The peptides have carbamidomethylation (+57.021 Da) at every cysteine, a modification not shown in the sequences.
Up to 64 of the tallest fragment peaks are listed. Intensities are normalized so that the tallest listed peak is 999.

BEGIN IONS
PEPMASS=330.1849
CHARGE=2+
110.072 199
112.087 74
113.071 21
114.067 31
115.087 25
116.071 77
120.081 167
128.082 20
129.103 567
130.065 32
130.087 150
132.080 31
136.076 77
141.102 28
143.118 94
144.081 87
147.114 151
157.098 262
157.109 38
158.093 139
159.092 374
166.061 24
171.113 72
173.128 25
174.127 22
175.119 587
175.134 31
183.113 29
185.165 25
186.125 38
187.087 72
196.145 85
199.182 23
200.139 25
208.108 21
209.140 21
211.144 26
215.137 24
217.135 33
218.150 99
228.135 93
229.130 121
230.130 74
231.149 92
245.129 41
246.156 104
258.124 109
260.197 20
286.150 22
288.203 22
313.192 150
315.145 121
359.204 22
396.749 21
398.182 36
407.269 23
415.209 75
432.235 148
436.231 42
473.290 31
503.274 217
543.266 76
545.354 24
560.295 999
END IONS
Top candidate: VAGMPGK (0.80)
Observed mass: 658.355 Da
Peak assignments: 129.10: y1-H2O; 130.09: y1-NH3; 143.12: a2; 147.11: y1; 171.11: b2; 186.13: y2-H2O; 200.14: a3; 208.11: y4-NH3 2+; 228.14: b3; 245.13: y5 2+; 415.21: y4-NH3; 432.24: y4; 543.27: y6-NH3; 560.30: y6

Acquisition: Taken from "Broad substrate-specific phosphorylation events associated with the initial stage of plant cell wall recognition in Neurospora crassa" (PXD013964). The sample was obtained from Neurospora crassa. Sample details: strain: FGSC 2489; genotype: wild type; medium: Vogel's salts, pre-grown on 2% sucrose; treatment: D-galacturonic acid + L-rhamnose; dose: 1 mM each; time: 2 minute. The digest was prepared with trypsin. The instrument was Q Exactive.